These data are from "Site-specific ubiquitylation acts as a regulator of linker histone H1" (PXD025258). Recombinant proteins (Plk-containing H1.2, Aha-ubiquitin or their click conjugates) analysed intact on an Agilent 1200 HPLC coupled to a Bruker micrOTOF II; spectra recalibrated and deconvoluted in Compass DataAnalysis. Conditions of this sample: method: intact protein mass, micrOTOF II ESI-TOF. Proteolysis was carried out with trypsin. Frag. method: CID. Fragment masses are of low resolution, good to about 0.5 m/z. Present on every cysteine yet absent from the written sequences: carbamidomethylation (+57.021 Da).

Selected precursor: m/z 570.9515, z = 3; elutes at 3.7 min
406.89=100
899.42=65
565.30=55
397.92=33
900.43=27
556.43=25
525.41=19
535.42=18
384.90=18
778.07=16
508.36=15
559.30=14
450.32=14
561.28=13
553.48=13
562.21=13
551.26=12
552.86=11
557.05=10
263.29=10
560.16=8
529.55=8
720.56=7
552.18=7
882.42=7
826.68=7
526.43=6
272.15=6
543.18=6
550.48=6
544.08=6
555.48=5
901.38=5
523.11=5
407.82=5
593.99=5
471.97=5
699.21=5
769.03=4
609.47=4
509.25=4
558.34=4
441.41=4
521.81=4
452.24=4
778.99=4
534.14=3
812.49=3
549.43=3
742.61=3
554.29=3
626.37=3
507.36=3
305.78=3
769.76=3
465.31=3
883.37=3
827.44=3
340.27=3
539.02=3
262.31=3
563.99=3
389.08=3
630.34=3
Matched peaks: 272.15 = y2 +PR | 525.41 = y4 +PR | 263.29 = y4++ | 626.37 = y5 +T | 812.49 = y6 +W | 406.89 = y6++ | 551.26 = y9++ +SSD | 630.34 = y11++ +AS | 778.07 = y14++ +ASH | 452.24 = b4 | 899.42 = b9 | 450.32 = b9++ | 565.30 = parent-H2O+++ | 526.43 = y4 isotope | 900.43 = b9 isotope
Match: RASHASSSDWTPRPR
Confidence in the match: very strong
Modifications: none
Chemical formula: C71H111N27O23
Monoisotopic mass: 1709.8346 Da
Error: -1.1 ppm
Bond coverage: 7 of 14
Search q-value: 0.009
Cleavage: one end was not made by the enzyme
Residues whose order the peaks leave open: A2-H4, A5-S6, S7-D9, P12-R13, P14-R15